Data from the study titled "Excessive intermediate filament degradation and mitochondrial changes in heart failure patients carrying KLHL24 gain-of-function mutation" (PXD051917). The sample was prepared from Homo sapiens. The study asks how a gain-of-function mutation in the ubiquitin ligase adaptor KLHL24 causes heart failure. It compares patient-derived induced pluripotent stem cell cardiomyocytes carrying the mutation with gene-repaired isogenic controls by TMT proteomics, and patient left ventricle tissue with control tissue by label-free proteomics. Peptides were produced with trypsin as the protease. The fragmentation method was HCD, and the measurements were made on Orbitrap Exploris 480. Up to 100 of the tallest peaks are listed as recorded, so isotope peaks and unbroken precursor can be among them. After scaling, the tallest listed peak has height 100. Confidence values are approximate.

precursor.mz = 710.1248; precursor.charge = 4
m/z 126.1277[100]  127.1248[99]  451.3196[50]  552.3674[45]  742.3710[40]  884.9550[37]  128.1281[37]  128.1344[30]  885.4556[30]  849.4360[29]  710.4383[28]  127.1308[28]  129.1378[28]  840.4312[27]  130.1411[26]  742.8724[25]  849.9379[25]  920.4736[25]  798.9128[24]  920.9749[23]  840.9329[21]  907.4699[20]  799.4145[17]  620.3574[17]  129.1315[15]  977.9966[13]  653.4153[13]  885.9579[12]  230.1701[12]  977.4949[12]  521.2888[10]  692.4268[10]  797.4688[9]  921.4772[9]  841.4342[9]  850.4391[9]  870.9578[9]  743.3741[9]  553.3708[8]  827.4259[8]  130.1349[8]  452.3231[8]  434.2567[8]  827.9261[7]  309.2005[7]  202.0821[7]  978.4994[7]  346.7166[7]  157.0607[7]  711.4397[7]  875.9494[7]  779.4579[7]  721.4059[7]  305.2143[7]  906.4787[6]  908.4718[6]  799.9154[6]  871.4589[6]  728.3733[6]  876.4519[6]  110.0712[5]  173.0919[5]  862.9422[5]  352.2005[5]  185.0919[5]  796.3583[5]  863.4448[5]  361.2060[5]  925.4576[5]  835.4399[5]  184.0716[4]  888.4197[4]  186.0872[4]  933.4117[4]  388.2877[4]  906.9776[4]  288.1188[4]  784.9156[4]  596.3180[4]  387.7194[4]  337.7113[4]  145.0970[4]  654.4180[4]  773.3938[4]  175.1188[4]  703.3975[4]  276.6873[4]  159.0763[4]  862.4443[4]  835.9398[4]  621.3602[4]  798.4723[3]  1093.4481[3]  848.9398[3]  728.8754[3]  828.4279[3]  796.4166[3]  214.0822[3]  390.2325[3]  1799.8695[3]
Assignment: (tmtpro)-ESVTADAGRYEITAANSSGTTK(tmtpro), 99%
Molecular formula: C107[13C]14H199N29[15N]4O44; Theoretical neutral mass: 2836.4700 Da; Explained intensity: 84%; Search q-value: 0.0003; Protein's organism: Homo sapiens; Residues the ladder does not order: A5-D6, A7-R9, Y10-E11, S18-G19
Labelled peaks:
- reporter ion, 126.1277
- reporter ion, 127.1248
- reporter ion, 127.1308
- reporter ion, 128.1281
- reporter ion, 128.1344
- reporter ion, 129.1315
- reporter ion, 129.1378
- reporter ion, 130.1349
- reporter ion, 130.1411
- internal-TA-28, 145.0970
- internal-GT, 159.0763
- internal-TA, 173.0919
- internal-NS-18, 184.0716
- internal-AN, 186.0872
- internal-NS, 202.0821
- y2(2+), 276.6873
- internal-TAD, 288.1188
- cleaved tag, 305.2143
- y4-18(2+), 346.7166
- y5-18(2+), 390.2325
- b1, 434.2567
- y1, 451.3196
- y1+i, 452.3231
- b2, 521.2888
- y2, 552.3674
- y2+i, 553.3708
- b9(2+), 596.3180
- b3, 620.3574
- b3+i, 621.3602
- y3, 653.4153
- y3+i, 654.4180
- y4-18, 692.4268
- b4-18, 703.3975
- b4, 721.4059
- b11(2+), 742.3710
- b11(2+)+i, 742.8724
- b11(2+)+2i, 743.3741
- y5-18, 779.4579
- y5, 797.4688
- y5+i, 798.4723
- b12(2+), 798.9128
- b12(2+)+i, 799.4145
- b12(2+)+2i, 799.9154
- b13-18(2+), 840.4312
- b13-18(2+)+i, 840.9329
- b13-18(2+)+2i, 841.4342
- b13(2+), 849.4360
- b13(2+)+i, 849.9379
- b13(2+)+2i, 850.4391
- b14-18(2+), 875.9494
- b14-18(2+)+i, 876.4519
- b14(2+), 884.9550
- b14(2+)+i, 885.4556
- b14(2+)+2i, 885.9579
- b6, 907.4699
- b6+i, 908.4718
- b15(2+), 920.4736
- b15(2+)+i, 920.9749
- b15(2+)+2i, 921.4772
- b16(2+), 977.4949
- b16(2+)+i, 977.9966
- b16(2+)+2i, 978.4994
Likely interfering peptide: (tmtpro)-GASFEELC(cam)HNYTQDR, 3+, precursor 711.00. Ions: y1 175.1188, y6 796.3583, b5 796.4166, b6 925.4576, y7 933.4117, y8 1093.4481